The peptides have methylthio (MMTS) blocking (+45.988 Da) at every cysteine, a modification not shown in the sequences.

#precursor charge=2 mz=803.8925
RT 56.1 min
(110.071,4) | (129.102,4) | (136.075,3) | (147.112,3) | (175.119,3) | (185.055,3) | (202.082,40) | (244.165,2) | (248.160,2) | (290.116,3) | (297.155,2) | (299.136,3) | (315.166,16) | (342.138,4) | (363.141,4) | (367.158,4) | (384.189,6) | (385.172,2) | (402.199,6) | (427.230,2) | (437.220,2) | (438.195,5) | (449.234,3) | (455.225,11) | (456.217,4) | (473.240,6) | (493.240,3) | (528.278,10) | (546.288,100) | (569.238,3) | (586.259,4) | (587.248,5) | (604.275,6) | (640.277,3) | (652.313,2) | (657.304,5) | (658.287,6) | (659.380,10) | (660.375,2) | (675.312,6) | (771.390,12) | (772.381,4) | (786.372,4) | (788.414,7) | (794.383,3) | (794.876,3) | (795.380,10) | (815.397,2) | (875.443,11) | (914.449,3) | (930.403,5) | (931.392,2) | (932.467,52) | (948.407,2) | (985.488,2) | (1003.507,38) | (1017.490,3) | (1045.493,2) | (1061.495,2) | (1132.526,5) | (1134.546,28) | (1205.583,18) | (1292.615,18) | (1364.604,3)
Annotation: 147.112 = y1 +K | 248.160 = y2 +T | 449.234 = y5 +GGS | 546.288 = y6 +P | 788.414 = y8 +EI | 875.443 = y9 +S | 932.467 = y10 +G | 1003.507 = y11 +A | 1134.546 = y12 +M | 1205.583 = y13 +A | 1292.615 = y14 +S | 202.082 = b2 +SN | 315.166 = b3 +L | 402.199 = b4 +S | 473.240 = b5 +A | 604.275 = b6 +M | 675.312 = b7 +A | 948.407 = b10 +GSE | 1061.495 = b11 +I | 129.102 = y1-H2O | 528.278 = y6-H2O | 771.390 = y8-NH3 | 914.449 = y10-H2O | 985.488 = y11-H2O | 185.055 = b2-NH3 | 297.155 = b3-H2O | 384.189 = b4-H2O | 385.172 = b4-NH3 | 455.225 = b5-H2O | 586.259 = b6-H2O | 587.248 = b6-NH3 | 657.304 = b7-H2O | 658.287 = b7-NH3 | 930.403 = b10-H2O | 795.380 = prec-NH3²⁺ | 290.116 = int(SAM) | 299.136 = int(PGGS)
Candidates:
* SNLSAMAGSEIPGGSTK - near certain, 99%
Theoretical neutral mass: 1605.7668 Da; Bond coverage: 13 of 16; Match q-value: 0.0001; Residues whose order the peaks leave open: S1-N2, G13-S15

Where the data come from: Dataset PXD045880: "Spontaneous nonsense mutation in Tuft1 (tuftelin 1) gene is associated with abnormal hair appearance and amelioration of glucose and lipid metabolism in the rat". Sample source (organism): Rattus norvegicus. Conditions of this sample: strain: BXH6 recombinant inbred; material: liver; genotype: wild type. For digestion, trypsin was used. The instrument in this experiment was Orbitrap Exploris 480; ions were fragmented by HCD.